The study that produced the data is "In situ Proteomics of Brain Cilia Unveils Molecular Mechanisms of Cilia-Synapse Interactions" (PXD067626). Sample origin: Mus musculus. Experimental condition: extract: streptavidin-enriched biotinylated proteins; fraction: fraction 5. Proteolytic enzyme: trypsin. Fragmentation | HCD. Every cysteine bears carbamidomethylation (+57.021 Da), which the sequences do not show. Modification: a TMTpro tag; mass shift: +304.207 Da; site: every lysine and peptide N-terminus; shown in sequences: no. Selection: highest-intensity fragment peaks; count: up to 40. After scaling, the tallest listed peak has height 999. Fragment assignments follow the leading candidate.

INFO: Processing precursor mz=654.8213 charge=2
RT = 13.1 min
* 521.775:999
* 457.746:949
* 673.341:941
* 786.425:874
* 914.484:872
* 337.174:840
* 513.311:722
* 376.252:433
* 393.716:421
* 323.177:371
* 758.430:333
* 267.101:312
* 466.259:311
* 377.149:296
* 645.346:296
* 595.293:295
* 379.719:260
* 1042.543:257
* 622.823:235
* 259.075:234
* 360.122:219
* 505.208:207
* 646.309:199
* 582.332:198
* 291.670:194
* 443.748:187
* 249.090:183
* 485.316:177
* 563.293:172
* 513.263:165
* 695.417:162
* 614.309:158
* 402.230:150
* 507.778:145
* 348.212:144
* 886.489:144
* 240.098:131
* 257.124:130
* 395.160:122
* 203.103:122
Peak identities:
m/z 521.775: b_6++
m/z 457.746: b_5++
m/z 673.341: b_3
m/z 786.425: b_4
m/z 914.484: b_5
m/z 513.311: b_2
m/z 376.252: b_1
m/z 393.716: b_4++
m/z 758.430: a_4
m/z 267.101: y_2
m/z 377.149: y_3-H2O
m/z 645.346: a_3
m/z 595.293: b_7++
m/z 1042.543: b_6
m/z 622.823: p-CH4SO++
m/z 505.208: y_4-H2O
m/z 646.309: p-NH3++
m/z 249.090: y_2-H2O
m/z 485.316: a_2
m/z 513.263: b_6-NH3++
m/z 886.489: a_5
m/z 257.124: int QQ
m/z 395.160: y_3
m/z 203.103: y_2-CH4SO
Top candidate: AHCIQQM[Oxidation]T
Assignment confidence: high, 99%
PTMs: oxidation on M7 | Theoretical neutral mass: 1307.6287 Da | Matched intensity: 71% | Bond coverage: 7 of 7 | Cleavage: one end was not made by the enzyme | Residues the ladder does not order: none